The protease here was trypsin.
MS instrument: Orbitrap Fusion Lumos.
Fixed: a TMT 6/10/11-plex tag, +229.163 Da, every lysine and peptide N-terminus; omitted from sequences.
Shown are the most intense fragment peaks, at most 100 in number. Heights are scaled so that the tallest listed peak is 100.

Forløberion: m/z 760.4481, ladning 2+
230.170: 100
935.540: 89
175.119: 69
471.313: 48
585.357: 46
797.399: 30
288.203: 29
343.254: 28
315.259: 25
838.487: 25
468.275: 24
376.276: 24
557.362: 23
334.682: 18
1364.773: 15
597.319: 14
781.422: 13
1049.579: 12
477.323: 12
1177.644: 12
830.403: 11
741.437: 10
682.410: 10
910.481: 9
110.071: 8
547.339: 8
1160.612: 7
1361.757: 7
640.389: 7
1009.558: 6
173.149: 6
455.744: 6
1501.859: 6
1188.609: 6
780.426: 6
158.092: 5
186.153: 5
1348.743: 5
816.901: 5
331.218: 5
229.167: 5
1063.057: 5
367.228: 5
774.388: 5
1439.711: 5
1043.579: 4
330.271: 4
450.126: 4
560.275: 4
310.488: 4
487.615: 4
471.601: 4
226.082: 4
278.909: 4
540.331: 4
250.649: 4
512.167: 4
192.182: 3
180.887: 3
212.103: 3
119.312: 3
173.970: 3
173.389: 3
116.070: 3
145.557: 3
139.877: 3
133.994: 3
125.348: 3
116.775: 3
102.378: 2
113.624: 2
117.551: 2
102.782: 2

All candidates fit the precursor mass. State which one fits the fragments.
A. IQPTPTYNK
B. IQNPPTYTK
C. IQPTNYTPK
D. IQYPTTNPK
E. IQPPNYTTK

Answer: B
How many b and y ions match? 5 for A, 14 for B, 5 for C, 5 for D and 8 for E.

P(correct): 0.99
Ion assignments: y_1 at 376.28, y_2 at 477.32, y_3 at 640.39, y_4 at 741.44, y_5 at 838.49, y_6 at 935.54, y_6++ at 468.28, y_7 at 1049.58, y_8 at 1177.64, b_1 at 343.25, b_2 at 471.31, b_3 at 585.36, b_4 at 682.41, b_7 at 1043.58, y_8-NH3 at 1160.61, a_1 at 315.26, a_3 at 557.36, int NP at 212.10, int PPTYT at 560.28, intact tag at 230.17